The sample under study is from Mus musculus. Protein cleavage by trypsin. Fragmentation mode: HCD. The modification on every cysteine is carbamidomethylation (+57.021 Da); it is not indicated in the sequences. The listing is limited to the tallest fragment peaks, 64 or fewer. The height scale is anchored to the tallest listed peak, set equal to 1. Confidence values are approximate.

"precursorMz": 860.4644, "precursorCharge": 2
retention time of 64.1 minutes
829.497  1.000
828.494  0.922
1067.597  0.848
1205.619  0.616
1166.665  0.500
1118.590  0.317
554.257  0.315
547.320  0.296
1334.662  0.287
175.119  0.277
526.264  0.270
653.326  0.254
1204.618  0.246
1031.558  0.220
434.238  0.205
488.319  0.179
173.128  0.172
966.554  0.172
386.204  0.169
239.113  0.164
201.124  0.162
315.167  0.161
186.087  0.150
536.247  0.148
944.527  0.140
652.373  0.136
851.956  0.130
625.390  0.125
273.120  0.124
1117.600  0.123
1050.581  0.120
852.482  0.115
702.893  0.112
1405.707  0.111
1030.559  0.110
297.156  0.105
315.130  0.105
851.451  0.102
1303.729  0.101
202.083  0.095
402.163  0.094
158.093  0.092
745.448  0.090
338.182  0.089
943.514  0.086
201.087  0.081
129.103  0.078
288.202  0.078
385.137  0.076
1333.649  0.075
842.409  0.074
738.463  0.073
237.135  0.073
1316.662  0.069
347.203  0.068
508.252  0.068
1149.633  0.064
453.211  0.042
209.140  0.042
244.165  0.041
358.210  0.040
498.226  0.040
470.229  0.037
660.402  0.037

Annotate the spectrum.
175.12 [y1 +R], 288.20 [y2 +I], 488.32 [y4 +SI], 738.46 [y6 +LH], 966.55 [y8 +NN], 1067.60 [y9 +T], 1166.67 [y10 +V], 1303.73 [y11 +H], 702.89 [y12^2+ +T], 201.12 [b2 +SL], 554.26 [b5 +DTH], 653.33 [b6 +V], 158.09 [y1-NH3], 1149.63 [y10-NH3], 536.25 [b5-H2O], 173.13 [a2], 526.26 [a5], 851.45 [prec-H2O^2+], 851.96 [prec-NH3^2+], 297.16 [int VTN-H2O], 315.17 [int VTN], 338.18 [int THV], 453.21 [int DTHV]

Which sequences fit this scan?
SLDTHVTNNLHSIIR
How sure: 0.99

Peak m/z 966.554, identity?
What appears at m/z 966.554 is y8, namely the last 8 residues (NNLHSIIR), charge 1+.

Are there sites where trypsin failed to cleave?
The peptide contains none.

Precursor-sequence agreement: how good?
Error in ppm: +4.6 (calculated m/z 860.4605).

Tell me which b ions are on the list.
b2, b5 and b6.